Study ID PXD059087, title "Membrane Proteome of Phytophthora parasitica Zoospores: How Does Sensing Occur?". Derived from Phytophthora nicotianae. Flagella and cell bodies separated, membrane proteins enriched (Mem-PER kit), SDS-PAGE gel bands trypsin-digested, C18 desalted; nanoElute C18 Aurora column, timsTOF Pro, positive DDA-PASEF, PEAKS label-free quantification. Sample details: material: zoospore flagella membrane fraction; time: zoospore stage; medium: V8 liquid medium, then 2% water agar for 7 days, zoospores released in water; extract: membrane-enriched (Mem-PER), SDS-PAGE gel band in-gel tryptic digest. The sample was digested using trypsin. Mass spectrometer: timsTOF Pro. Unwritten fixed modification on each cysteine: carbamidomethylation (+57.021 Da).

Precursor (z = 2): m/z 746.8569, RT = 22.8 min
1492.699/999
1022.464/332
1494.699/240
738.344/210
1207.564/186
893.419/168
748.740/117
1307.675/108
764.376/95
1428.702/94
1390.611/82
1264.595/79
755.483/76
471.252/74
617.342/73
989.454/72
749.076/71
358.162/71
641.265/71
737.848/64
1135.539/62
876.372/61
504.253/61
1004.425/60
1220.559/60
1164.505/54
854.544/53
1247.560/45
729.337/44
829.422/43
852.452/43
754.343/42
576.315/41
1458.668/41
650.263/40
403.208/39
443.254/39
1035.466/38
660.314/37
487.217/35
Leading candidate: LDEIEEM[+15.9949]LTNNR
Confidence in the match: high
Mods: oxidation on M7 | Calculated monoisotopic mass: 1491.6875 Da | Error: +7.8 ppm | Matched intensity: 62% | Backbone bonds with an ion: 8 of 11 | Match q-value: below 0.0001
Labelled peaks:
1492.699/999 <precursor+>
1022.464/332 <y8+>
1494.699/240 <?>
738.344/210 <precursor-NH3++>
1207.564/186 <?>
893.419/168 <y7+>
748.740/117 <?>
1307.675/108 <?>
764.376/95 <y6+>
1428.702/94 <?>
1390.611/82 <?>
1264.595/79 <y10+>
755.483/76 <?>
471.252/74 <b4+>
617.342/73 <y5+>
989.454/72 <b8+>
749.076/71 <?>
358.162/71 <b3+>
641.265/71 <?>
737.848/64 <precursor-H2O++>
1135.539/62 <y9+>
876.372/61 <b7+>
504.253/61 <y4+>
1004.425/60 <?>
1220.559/60 <?>
1164.505/54 <?>
854.544/53 <?>
1247.560/45 <y10-NH3+>
729.337/44 <b6+>
829.422/43 <y7-CH4SO+>
852.452/43 <?>
754.343/42 <?>
576.315/41 <?>
1458.668/41 <?>
650.263/40 <?>
403.208/39 <y3+>
443.254/39 <a4+>
1035.466/38 <?>
660.314/37 <?>
487.217/35 <?>